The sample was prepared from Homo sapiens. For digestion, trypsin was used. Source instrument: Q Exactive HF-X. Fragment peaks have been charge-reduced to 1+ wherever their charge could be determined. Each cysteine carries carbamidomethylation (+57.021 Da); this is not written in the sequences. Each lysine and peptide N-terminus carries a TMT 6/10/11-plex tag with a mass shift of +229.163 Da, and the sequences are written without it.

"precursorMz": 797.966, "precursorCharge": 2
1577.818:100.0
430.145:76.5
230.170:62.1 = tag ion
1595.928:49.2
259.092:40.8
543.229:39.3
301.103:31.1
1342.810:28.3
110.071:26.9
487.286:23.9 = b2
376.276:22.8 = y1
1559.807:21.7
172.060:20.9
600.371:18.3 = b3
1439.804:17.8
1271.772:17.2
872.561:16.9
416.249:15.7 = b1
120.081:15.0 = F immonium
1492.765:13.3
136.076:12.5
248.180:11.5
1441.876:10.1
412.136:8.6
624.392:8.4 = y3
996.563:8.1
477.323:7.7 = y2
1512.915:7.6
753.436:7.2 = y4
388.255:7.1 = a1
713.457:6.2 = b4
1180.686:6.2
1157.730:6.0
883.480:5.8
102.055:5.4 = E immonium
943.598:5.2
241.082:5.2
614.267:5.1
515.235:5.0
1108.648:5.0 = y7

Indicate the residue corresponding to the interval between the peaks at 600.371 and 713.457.
That is a gap of 113.086, so it matches leucine or isoleucine (L/I) (residue mass 113.084).

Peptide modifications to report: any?
No, there is none to report.

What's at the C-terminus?
Lysine, symbol K.

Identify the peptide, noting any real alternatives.
WAIIEEFTK
Match confidence: firm, 99%

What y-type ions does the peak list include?
y1, y2, y3, y4 and y7.

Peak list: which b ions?
b1, b2, b3 and b4.

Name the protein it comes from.
NADH-ubiquinone oxidoreductase chain 2 (MT-ND2, P03891), residues 264 to 272.